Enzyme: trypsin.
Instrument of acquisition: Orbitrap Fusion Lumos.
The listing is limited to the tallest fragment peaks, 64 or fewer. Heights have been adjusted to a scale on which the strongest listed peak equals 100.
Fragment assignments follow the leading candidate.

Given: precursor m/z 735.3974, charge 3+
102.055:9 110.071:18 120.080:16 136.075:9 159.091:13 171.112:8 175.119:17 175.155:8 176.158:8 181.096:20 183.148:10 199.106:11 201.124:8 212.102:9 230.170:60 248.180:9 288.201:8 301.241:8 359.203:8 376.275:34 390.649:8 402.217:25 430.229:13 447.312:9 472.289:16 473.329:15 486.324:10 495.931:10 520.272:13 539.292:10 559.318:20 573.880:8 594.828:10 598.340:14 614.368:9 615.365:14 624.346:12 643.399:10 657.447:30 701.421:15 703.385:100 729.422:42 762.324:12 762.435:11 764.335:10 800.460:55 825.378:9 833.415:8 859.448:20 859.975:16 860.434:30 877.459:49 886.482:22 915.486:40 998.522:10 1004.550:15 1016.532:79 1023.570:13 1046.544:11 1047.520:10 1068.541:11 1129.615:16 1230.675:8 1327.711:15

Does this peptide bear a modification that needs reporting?
Yes, it bears a TMT 6/10/11-plex tag on K2.

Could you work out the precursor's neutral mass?
Applying (m/z − 1.00728) × 3 yields 2203.170 Da.

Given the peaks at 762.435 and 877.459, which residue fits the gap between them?
Subtraction gives 115.024, which matches the residue mass of aspartate (D) (115.027).

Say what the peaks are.
102.055 = imm(E), 120.080 = imm(F), 171.112 = internal GL, 175.119 = y1, 181.096 = internal PT-H2O, 199.106 = internal PT, 201.124 = internal LS, 230.170 = cleaved tag, 359.203 = y3, 430.229 = b5-H2O²⁺, 472.289 = y4, 486.324 = b2, 559.318 = y5, 594.828 = b8²⁺, 598.340 = b3-NH3, 615.365 = b3, 729.422 = y7, 762.435 = b4, 800.460 = y8, 859.448 = b5-H2O, 860.434 = b5-NH3, 877.459 = b5, 915.486 = y9, 998.522 = y10-H2O, 1016.532 = y10, 1129.615 = y11, 1230.675 = y12, 1327.711 = y13

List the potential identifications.
1. QK(tmt)EFDPTITDAGLSLPSR (prob. 99%)

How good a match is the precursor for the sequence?
Taking 735.3969 as the calculated m/z, the error equals +0.7 ppm.

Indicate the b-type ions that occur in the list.
b2, b3, b4, b5 and b8.

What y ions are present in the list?
y1, y3, y4, y5, y7, y8, y9, y10, y11, y12 and y13.